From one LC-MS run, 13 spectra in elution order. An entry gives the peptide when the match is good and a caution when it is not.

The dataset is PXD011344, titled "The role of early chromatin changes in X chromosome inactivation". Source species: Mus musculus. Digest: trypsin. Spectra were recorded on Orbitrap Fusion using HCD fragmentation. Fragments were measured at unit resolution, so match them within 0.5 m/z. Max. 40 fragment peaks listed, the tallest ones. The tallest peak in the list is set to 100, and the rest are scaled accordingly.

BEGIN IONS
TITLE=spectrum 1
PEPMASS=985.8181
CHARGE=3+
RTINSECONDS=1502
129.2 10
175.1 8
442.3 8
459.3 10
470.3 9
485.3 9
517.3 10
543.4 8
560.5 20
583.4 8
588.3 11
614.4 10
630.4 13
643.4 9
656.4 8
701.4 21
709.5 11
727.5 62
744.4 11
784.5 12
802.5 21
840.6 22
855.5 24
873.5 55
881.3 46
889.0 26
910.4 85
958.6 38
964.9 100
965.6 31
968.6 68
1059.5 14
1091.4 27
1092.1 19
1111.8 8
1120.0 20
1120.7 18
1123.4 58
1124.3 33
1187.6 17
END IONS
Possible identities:
#1 IDSPGLKPASQQVYRKEPYSEEM(ox)MR (confidence 0.30)
#2 IDSPGLKPASQQVYRKEPYSEEMM(ox)R (confidence 0.25)
Precursor neutral mass: 2954.432 Da
Assigned peaks, taking the likeliest candidate: y1 at 175.1; y22^3 at 881.3; b5 at 470.3; b6 at 583.4; a5 at 442.3; b20^2 or y18^2 at 1123.4

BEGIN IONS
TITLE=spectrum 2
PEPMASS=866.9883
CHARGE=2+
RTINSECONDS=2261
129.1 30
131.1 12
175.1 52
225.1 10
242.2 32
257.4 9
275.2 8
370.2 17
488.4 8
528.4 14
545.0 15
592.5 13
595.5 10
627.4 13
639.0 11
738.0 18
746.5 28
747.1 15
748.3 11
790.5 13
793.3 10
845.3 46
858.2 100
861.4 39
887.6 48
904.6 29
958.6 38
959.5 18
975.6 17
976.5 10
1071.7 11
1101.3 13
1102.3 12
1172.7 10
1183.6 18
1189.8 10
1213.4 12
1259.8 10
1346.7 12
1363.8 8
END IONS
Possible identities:
#1 LQQSSTIAPYVTLRR (confidence 0.99)
Matched intensity: 61%
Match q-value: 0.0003
Precursor neutral mass: 1731.962 Da
Assigned peaks: y1 at 175.1; y7 at 904.6; y8 at 975.6; y8^2 at 488.4; y9^2 at 545.0; y10 at 1189.8; y10^2 at 595.5; y11^2 at 639.0; y12 at 1363.8; y13^2 at 746.5; b2 at 242.2; b3 at 370.2; y4-NH3 at 528.4; y6-NH3 at 790.5; y8-NH3 at 958.6; y10-NH3 at 1172.7; y11-NH3 at 1259.8; y12-NH3 at 1346.7; b2-NH3 at 225.1; y5-NH3 or b6-H2O at 627.4; y9-NH3 or b10-H2O at 1071.7; parent-H2O^2 at 858.2; y8-NH3+i at 959.5; y8+i at 976.5

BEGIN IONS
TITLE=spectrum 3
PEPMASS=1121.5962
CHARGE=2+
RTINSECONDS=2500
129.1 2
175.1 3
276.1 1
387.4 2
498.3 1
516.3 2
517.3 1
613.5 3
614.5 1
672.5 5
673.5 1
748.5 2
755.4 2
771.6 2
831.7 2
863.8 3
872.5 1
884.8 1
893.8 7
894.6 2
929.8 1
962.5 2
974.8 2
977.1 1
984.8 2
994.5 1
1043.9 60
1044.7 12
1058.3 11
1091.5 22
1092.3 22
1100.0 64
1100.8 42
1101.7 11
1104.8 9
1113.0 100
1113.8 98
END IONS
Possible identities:
#1 ILTERGYSFTTTAEREIVR (confidence 0.90)
Matched intensity: 24%
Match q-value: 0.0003
Precursor neutral mass: 2241.178 Da
Assigned peaks: y1 at 175.1; y3 at 387.4; y5 at 672.5; y7 at 872.5; y15^2 at 893.8; b5 at 613.5; parent-H2O^2 at 1113.0; b5+i at 614.5; y5+i at 673.5

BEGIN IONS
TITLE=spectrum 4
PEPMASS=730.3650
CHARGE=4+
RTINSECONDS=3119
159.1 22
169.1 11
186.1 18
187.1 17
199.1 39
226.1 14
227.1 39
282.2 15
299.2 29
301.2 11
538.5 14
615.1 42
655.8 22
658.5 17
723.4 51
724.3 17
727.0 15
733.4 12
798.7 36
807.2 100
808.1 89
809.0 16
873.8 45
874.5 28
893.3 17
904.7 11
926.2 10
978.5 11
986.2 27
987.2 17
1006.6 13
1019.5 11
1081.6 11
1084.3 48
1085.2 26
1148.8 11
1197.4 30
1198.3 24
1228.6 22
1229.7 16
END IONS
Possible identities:
#1 DANPTPTRDLPQPSLSPASLHSQGFER (confidence 0.90)
Matched intensity: 41%
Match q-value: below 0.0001
Precursor neutral mass: 2917.431 Da
Assigned peaks: y3^2 at 226.1; y6 at 723.4; y11 at 1228.6; y11^2 at 615.1; y12^2 at 658.5; y15^2 at 807.2; y15^3 at 538.5; y24^3 at 873.8; b3 at 301.2; b10 at 1081.6; b2-H2O at 169.1; b23-H2O^2 at 1197.4; a2 at 159.1; y6+i at 724.3; y11+i at 1229.7

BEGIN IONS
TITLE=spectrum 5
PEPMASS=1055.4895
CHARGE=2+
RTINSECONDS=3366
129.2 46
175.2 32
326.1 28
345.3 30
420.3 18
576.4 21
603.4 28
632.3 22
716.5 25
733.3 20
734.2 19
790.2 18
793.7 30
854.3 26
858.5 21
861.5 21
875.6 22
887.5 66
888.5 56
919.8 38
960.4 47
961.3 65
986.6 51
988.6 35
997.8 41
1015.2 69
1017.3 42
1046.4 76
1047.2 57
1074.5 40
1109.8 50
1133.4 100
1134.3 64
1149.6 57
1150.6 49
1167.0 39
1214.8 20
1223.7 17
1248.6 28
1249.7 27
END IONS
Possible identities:
#1 DSCPLDCKVYVGNLGNNGNK (confidence 0.90)
Matched intensity: 38%
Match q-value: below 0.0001
Precursor neutral mass: 2108.964 Da
Assigned peaks: y6 at 603.4; y7 at 716.5; y9 at 887.5; y10 at 986.6; y11 at 1149.6; y12 at 1248.6; y16^2 at 854.3; b9 at 961.3; b11 at 1223.7; y1-H2O at 129.2; a2 at 175.2; parent-H2O^2 at 1046.4; y11+i at 1150.6; y12+i at 1249.7

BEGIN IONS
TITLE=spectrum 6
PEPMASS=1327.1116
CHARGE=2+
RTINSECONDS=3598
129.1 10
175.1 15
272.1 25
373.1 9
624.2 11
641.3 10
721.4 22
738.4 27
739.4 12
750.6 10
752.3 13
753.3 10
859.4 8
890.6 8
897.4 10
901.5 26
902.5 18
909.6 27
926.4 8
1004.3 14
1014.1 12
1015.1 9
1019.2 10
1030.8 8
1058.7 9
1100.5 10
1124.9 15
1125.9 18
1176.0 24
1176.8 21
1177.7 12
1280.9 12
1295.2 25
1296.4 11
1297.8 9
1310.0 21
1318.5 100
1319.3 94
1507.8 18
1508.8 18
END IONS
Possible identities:
#1 RDSAYSSFSTSSSIFEYPPPGGSAR (confidence 0.90)
Matched intensity: 38%
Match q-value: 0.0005
Precursor neutral mass: 2652.209 Da
Assigned peaks: y1 at 175.1; y7 at 641.3; y8 at 738.4; y9 at 901.5; y20^2 at 1030.8; b2 at 272.1; y4-NH3 at 373.1; y8-NH3 at 721.4; b8-NH3 at 897.4; a1 at 129.1; parent-H2O^2 at 1318.5; y9+i at 902.5

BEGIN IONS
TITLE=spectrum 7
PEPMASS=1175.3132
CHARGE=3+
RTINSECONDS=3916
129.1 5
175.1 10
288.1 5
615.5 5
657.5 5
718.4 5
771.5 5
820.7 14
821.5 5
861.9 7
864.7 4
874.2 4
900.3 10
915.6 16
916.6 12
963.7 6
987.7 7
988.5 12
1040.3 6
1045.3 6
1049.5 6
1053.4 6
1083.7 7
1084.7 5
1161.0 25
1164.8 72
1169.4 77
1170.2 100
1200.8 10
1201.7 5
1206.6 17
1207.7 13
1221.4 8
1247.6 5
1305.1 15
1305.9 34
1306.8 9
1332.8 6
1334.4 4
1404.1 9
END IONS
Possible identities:
#1 LFTTVRPLIQVQLSEEQIRNKDEEIQQLR (confidence 0.90)
Matched intensity: 32%
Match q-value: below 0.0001
Precursor neutral mass: 3522.918 Da
Assigned peaks: y1 at 175.1; y2 at 288.1; y5 at 657.5; y7 at 915.6; y12^2 at 771.5; y14^2 at 900.3; y23^2 at 1404.1; b6 at 718.4; b21^2 at 1247.6; b22^2 at 1305.1; y24^3 or b25-H2O^3 at 988.5; parent-H2O^3 at 1169.4; y7+i at 916.6

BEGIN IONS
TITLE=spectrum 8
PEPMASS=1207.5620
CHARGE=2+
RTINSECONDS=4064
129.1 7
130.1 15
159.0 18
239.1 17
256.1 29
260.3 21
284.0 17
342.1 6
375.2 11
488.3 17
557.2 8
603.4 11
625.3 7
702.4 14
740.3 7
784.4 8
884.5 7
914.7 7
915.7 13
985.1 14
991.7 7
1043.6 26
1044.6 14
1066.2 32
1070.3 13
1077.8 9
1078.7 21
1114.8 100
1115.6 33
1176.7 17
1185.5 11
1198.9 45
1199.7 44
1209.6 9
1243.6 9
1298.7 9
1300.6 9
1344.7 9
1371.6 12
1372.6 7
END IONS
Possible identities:
#1 WPPEDDVCKTEAPEDVDLDLK (confidence 0.99)
Matched intensity: 63%
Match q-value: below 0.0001
Precursor neutral mass: 2413.109 Da
Assigned peaks: y2 at 260.3; y3 at 375.2; y4 at 488.3; y5 at 603.4; y6 at 702.4; y9 at 1043.6; y11 at 1243.6; y12 at 1344.7; y19^2 at 1066.2; y20^2 at 1114.8; b2 at 284.0; b5 at 625.3; b6 at 740.3; b9 at 1070.3; b11 at 1300.6; b12 at 1371.6; y1-H2O at 129.1; y1-NH3 at 130.1; a2 at 256.1; parent-H2O^2 at 1198.9; y9+i at 1044.6; b12+i at 1372.6

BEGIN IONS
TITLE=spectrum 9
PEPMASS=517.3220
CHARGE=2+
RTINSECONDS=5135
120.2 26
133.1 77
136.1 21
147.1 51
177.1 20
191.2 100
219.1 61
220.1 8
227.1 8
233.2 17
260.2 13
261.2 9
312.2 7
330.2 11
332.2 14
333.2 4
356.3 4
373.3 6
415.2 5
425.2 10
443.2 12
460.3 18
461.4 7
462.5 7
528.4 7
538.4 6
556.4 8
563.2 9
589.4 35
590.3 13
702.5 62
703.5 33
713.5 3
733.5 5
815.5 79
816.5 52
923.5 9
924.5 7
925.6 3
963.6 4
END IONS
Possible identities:
#1 AFLLESLLK (confidence 0.90)
Matched intensity: 70%
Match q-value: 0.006
Precursor neutral mass: 1032.629 Da
Assigned peaks: y1 at 147.1; y2 at 260.2; y3 at 373.3; y4 at 460.3; y5 at 589.4; y6 at 702.5; y7 at 815.5; b2 at 219.1; b3 at 332.2; y3-NH3 at 356.3; y4-NH3 at 443.2; b5-H2O at 556.4; a2 at 191.2; immonium F at 120.2; y4+i at 461.4; y5+i at 590.3; y6+i at 703.5; y7+i at 816.5

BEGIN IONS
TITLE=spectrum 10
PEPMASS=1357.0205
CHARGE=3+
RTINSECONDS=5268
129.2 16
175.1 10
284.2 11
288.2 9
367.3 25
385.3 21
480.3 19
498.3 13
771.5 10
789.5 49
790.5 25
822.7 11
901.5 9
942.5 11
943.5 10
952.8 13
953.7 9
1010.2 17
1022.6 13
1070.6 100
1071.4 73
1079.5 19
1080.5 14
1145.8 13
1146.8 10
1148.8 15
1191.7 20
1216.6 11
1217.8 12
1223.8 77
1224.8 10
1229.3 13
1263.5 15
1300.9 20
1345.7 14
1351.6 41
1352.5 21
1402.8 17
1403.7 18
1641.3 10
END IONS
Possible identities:
#1 GILTLKYPIEHGIVTNWDDMEKIWHHTFYNELR (confidence 0.90)
Matched intensity: 43%
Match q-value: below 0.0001
Precursor neutral mass: 4068.040 Da
Assigned peaks: y1 at 175.1; y2 at 288.2; y7 at 942.5; y8 at 1079.5; y9 at 1216.6; y12^2 at 822.7; y14^2 at 952.8; y15^2 at 1010.2; y18^2 at 1217.8; y28^3 at 1191.7; y29^3 at 1229.3; b3 at 284.2; b4 at 385.3; b5 at 498.3; b7 at 789.5; b4-H2O at 367.3; b5-H2O at 480.3; b7-H2O at 771.5; y27^3 or b20^2 at 1148.8; y10 or y22^2 at 1402.8; b7+i at 790.5; y8+i at 1080.5

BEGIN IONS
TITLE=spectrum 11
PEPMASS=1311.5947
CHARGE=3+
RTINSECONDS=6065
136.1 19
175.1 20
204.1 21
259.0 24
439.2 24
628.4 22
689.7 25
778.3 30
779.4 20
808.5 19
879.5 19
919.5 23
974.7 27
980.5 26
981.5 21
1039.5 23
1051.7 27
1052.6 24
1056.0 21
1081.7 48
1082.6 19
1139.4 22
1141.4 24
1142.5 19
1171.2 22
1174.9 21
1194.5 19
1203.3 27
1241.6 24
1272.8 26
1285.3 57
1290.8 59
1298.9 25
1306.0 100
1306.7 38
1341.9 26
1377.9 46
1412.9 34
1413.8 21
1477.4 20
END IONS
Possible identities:
#1 EM(ox)EENFALEAANYQDTIGRLQDEIQNMKEEMAR (confidence 0.90)
Matched intensity: 37%
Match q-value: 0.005
Precursor neutral mass: 3931.762 Da
Assigned peaks: y1 at 175.1; y16^2 at 974.7; y18^2 at 1081.7; y19^2 at 1139.4; y20^2 at 1203.3; y22^2 at 1341.9; y24^2 at 1412.9; y25^2 at 1477.4; b8 at 980.5; b2-H2O at 259.0; b6-H2O at 778.3; parent-H2O^3 at 1306.0; immonium Y at 136.1

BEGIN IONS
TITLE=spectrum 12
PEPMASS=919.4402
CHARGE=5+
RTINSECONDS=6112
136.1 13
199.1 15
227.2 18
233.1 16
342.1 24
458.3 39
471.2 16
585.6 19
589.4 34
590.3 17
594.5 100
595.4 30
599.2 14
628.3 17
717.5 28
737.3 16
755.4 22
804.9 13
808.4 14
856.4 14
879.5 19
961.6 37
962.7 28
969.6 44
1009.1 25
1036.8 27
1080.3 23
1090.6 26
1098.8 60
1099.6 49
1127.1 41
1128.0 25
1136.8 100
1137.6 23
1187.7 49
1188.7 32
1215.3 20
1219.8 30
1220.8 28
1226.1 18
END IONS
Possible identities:
#1 FLSNGHVTIPGQQDKDMFQETMEAMRIMGIPEDEQMGLLR (confidence 0.90)
Matched intensity: 51%
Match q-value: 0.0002
Precursor neutral mass: 4592.165 Da
Assigned peaks: y4 at 458.3; y5 at 589.4; y6 at 717.5; y8 at 961.6; y9 at 1090.6; y10 at 1187.7; y10^2 at 594.5; y15^2 at 879.5; y21^2 at 1226.1; b7 at 755.4; b8 at 856.4; b9 at 969.6; b29^3 at 1098.8; b7-H2O at 737.3; a2 at 233.1; y5+i at 590.3; y8+i at 962.7; y10+i at 1188.7

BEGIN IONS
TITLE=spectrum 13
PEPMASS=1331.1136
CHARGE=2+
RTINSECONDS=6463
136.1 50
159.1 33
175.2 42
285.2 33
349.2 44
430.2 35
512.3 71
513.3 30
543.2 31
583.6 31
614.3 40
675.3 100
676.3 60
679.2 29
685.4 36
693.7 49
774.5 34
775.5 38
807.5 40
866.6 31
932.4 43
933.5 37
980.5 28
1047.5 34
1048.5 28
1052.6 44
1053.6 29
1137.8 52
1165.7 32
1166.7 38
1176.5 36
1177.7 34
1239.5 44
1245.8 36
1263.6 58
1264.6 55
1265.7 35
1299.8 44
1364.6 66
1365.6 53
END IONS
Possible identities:
#1 SSSTAYMQLKSLTSEDSAVYYCAR (confidence 0.90)
Matched intensity: 46%
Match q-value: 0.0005
Precursor neutral mass: 2660.213 Da
Assigned peaks: y1 at 175.2; y3 at 349.2; y4 at 512.3; y5 at 675.3; y6 at 774.5; y8 at 932.4; y9 at 1047.5; y10 at 1176.5; y11 at 1263.6; y12 at 1364.6; b11-H2O at 1166.7; immonium Y at 136.1; y4+i at 513.3; y9+i at 1048.5; y11+i at 1264.6; y12+i at 1365.6